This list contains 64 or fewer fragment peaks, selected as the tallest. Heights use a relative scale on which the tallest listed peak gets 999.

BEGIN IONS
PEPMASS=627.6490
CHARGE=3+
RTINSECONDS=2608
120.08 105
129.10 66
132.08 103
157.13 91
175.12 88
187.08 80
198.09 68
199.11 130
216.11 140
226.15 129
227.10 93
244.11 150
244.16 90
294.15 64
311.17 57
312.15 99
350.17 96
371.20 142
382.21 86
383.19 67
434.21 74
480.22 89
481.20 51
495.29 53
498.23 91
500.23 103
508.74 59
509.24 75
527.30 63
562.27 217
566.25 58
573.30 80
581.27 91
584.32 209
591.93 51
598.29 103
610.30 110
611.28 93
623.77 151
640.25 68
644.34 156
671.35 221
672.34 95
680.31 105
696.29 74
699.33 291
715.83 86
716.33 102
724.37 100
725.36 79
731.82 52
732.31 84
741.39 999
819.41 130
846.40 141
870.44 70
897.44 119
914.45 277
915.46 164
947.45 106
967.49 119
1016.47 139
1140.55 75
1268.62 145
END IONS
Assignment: GWSGPKPGFPEPANNTPK
P(correct): 90%
PTMs: none | Monoisotopic mass: 1879.9217 Da | Mass error: +1.8 ppm | Cleavages seen: 8 of 17 | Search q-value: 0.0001 | Residues whose order the peaks leave open: G1-W2, S3-K6, P7-F9, N14-T16, P17-K18
Assigned peaks: 244.16 [y2 +PK], 573.30 [y5 +NNT], 644.34 [y6 +A], 741.39 [y7 +P], 371.20 [y7++], 870.44 [y8 +E], 967.49 [y9 +P], 1268.62 [y12 +PGF], 819.41 [y16++], 244.11 [b2 +GW], 914.45 [b9], 1140.55 [b11 +PE], 129.10 [y1-H2O], 226.15 [y2-H2O], 724.37 [y7-NH3], 897.44 [b9-NH3], 562.27 [b11-NH3++], 610.30 [b12-H2O++], 216.11 [a2], 199.11 [internal-TP], 227.10 [internal-PE], 498.23 [internal-PANNT], 527.30 [internal-PKPGF], 120.08 [imm. F]

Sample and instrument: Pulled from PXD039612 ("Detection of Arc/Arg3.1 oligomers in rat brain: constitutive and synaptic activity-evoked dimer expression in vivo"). Sample origin: Rattus norvegicus. The peptides come from proteins digested with trypsin. Tandem mass spectra were obtained on Orbitrap Exploris 480 by means of HCD fragmentation.